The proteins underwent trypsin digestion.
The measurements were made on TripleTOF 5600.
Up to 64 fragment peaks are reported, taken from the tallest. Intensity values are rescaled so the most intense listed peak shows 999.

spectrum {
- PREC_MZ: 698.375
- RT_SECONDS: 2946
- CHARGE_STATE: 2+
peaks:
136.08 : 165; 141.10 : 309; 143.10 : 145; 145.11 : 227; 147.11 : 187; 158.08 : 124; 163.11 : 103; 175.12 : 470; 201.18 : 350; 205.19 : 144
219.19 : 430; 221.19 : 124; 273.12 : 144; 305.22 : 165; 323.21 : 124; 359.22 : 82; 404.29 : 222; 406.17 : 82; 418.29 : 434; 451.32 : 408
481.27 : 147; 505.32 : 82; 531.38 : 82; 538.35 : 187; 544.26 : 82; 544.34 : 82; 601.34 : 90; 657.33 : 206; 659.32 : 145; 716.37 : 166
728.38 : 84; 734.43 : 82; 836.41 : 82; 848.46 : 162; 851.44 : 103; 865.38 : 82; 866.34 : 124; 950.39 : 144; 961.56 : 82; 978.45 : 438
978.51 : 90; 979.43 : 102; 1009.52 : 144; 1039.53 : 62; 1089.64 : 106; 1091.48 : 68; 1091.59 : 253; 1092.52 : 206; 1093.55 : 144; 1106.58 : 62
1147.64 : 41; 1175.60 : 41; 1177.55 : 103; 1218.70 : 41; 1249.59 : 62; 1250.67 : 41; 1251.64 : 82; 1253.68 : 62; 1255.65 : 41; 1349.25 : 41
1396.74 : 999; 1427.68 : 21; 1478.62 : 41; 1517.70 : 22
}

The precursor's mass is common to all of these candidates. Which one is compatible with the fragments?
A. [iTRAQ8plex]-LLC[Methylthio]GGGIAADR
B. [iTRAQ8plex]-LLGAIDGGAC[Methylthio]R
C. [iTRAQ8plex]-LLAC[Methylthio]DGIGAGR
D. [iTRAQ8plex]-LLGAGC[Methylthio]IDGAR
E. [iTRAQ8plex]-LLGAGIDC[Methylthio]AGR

A fits best.

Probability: 0.99
Assignments:
  175.12 y1+
  716.37 y8+
  865.38 y9+
  978.45 y10+
  418.29 b1+
  531.38 b2+
  851.44 b6+
  1106.58 b9+
  273.12 y2-NH3+